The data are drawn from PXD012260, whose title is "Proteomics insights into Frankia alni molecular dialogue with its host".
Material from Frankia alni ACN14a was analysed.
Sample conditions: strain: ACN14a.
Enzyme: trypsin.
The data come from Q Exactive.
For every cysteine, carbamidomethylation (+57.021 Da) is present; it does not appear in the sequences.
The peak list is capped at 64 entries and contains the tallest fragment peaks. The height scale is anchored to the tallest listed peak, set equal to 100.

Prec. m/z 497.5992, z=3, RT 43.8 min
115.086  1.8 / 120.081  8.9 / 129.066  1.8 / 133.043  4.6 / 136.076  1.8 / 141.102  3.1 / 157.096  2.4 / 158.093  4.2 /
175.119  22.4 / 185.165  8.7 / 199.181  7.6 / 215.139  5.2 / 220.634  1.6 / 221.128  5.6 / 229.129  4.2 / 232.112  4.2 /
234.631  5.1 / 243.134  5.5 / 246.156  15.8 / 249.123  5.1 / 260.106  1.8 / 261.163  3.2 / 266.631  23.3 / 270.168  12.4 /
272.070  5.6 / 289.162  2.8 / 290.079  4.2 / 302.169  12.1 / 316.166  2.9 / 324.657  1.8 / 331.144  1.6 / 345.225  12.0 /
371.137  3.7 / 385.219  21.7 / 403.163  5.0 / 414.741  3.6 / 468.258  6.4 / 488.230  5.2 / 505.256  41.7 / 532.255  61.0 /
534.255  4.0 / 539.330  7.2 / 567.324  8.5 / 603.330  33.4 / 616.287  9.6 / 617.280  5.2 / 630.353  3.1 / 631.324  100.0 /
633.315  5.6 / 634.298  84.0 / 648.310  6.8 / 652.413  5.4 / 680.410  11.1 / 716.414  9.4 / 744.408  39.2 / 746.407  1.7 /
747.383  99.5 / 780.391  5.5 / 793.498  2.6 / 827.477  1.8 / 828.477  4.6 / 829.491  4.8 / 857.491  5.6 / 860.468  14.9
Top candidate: RLDM(ox)VLIECVAR
Est. probability: 0.99
Other possibilities: none in contention
Mods: oxidation on M4
Chemical formula: C62H111N19O19S2
Precursor error: +0.8 ppm
Intensity explained: 83%
Backbone bonds with an ion: 9 of 11
Protein: Phosphoribosylaminoimidazole-succinocarboxamide synthase (purC, Q0RB96)
Residues: 103-114
Species: Frankia alni
Neutral mass: 1489.776 Da
Annotation: 175.12 -> y1, 246.16 -> y2, 345.23 -> y3, 505.26 -> y4, 634.30 -> y5, 747.38 -> y6, 860.47 -> y7, 385.22 -> b3, 532.26 -> b4, 266.63 -> b4++, 631.32 -> b5, 316.17 -> b5++, 744.41 -> b6, 857.49 -> b7, 158.09 -> y1-NH3, 229.13 -> y2-NH3, 488.23 -> y4-NH3, 616.29 -> y5-H2O, 468.26 -> b4-CH4SO, 567.32 -> b5-CH4SO, 680.41 -> b6-CH4SO, 793.50 -> b7-CH4SO, 603.33 -> a5, 716.41 -> a6, 829.49 -> a7, 215.14 -> int. IE-CO, 232.11 -> int. CV-CO, 243.13 -> int. IE, 260.11 -> int. CV, 272.07 -> int. EC-H2O, 290.08 -> int. EC, 331.14 -> int. CVA, 403.16 -> int. IEC, 133.04 -> immonium C(cam)